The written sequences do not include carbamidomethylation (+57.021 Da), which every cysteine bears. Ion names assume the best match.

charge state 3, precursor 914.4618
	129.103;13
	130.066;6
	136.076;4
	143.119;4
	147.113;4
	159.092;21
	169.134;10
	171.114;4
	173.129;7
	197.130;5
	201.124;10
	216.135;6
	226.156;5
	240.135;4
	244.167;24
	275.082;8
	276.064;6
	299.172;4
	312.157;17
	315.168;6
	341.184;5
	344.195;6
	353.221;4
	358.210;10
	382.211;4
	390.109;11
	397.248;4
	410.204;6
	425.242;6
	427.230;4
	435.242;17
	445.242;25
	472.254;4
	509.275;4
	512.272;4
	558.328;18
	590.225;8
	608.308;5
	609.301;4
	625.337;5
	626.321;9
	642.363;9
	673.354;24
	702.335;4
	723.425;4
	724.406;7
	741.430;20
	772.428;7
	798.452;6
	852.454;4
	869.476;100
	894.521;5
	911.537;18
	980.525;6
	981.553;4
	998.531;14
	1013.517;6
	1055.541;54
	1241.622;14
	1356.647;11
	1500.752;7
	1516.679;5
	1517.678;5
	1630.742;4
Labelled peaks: 147.113 = y(1) +K; 244.167 = y(2) +P; 358.210 = y(3) +N; 445.242 = y(4) +S; 558.328 = y(5) +I; 673.354 = y(6) +D; 772.428 = y(7) +V; 869.476 = y(8) +P; 435.242 = y(8)++; 1055.541 = y(10) +GE; 1241.622 = y(11) +W; 1356.647 = y(12) +D; 1516.679 = y(13) +C; 216.135 = b(2) +SK; 344.195 = b(3) +Q; 472.254 = b(4) +Q; 642.363 = b(6) +GL; 741.430 = b(7) +V; 798.452 = b(8) +G; 911.537 = b(9) +I; 1500.752 = b(14); 129.103 = y(1)-H2O; 226.156 = y(2)-H2O; 341.184 = y(3)-NH3; 427.230 = y(4)-H2O; 852.454 = y(8)-NH3; 625.337 = b(6)-NH3; 723.425 = b(7)-H2O; 724.406 = b(7)-NH3; 143.119 = GL-CO internal; 169.134 = PV-CO internal; 171.114 = GL internal; 173.129 = IS-CO internal; 197.130 = PV internal; 201.124 = IS internal; 275.082 = NC internal; 276.064 = CD internal; 299.172 = QGL internal; 312.157 = PVD internal; 315.168 = SLN internal; 390.109 = NCD internal; 425.242 = PVDI internal; 512.272 = PVDIS internal; 626.321 = PVDISN internal; 159.092 = imm. W; 1517.678 = y(13) 13C
First choice: SKQQGLVGISLNCDWGEPVDISNPK
Reliability: confident
Calculated mass: 2740.3490 Da; Precursor error: +5.3 ppm; Share of listed intensity explained: 86%; From protein: Lactase-like protein (LCTL, Q6UWM7); Species: Homo sapiens; Precursor neutral mass: 2740.364 Da

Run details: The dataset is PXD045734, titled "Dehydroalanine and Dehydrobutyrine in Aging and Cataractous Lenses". The sample was obtained from Homo sapiens. Recorded for this sample: material: lens fiber cells; extract: urea-insoluble fraction; lens region: inner nucleus. Protease: trypsin. The instrument was Q Exactive, and the fragmentation method was HCD.